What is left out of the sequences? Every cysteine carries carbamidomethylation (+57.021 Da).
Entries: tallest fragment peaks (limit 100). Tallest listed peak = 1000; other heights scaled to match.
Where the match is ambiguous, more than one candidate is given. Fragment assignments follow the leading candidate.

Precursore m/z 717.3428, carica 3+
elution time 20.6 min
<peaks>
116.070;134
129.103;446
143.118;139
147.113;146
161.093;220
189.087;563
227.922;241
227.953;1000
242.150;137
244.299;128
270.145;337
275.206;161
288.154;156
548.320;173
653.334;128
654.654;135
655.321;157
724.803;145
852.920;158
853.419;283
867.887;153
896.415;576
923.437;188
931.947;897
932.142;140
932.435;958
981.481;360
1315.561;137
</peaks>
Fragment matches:
  147.11 y1 +K
  275.21 y2 +K
  548.32 y4 +CL
  896.42 y14^2
  931.95 y15^2 +A
  981.48 y16^2 +V
  654.65 y16^3
  189.09 b2 +ST
  288.15 b3 +V
  129.10 y1-H2O
  923.44 y15-NH3^2
  270.15 b3-H2O
  161.09 a2
Rank 1: STVASCMHRQETVDCLKK (confidence 90%)
Elemental formula: C86H148N28O30S3
Intensity explained: 52%
Backbone bonds with an ion: 6 of 17
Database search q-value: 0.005
Precursor neutral mass: 2149.007 Da

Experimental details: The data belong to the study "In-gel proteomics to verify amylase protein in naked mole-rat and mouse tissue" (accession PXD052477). Organisms in this study: Mus musculus and Heterocephalus glaber. Conditions of this sample: extract: in-gel tryptic digest. Digestion of the proteins employed trypsin. Instrument: Orbitrap Exploris 480, HCD.